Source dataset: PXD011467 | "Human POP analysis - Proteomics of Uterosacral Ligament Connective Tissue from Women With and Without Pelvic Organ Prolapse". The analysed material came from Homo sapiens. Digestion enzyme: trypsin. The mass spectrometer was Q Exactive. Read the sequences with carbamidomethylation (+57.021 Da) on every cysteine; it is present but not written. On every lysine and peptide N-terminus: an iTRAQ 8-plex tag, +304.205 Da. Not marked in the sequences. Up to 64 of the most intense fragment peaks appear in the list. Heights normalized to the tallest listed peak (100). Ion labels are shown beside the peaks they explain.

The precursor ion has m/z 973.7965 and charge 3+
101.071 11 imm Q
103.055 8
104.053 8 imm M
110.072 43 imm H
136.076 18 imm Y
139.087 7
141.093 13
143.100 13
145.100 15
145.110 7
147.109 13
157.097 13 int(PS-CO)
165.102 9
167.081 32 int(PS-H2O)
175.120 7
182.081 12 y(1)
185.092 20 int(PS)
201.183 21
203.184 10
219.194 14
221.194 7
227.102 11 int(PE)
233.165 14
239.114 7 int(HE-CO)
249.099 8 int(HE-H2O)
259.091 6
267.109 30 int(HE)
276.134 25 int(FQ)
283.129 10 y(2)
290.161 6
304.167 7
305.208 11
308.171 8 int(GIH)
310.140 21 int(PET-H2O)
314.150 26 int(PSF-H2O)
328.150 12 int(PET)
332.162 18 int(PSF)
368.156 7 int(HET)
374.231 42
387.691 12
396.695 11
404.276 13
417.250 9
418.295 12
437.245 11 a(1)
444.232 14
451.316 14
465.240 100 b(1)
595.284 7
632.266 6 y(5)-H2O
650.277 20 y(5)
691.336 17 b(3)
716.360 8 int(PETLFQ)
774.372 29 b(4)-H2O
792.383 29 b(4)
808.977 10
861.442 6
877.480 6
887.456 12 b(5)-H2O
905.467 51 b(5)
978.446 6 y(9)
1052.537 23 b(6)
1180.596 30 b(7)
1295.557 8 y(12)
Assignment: CPETLFQPSFIGMESAGIHETTY
Est. probability: 99%
Other candidates: -
Mods: only the fixed ones; Formula: C123[13C]7H195N30[15N]O41S2; Calculated monoisotopic mass: 2918.3773 Da; Intensity explained: 67%; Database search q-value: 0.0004; Measured neutral mass: 2918.368 Da; Cleavage: one end was not made by the enzyme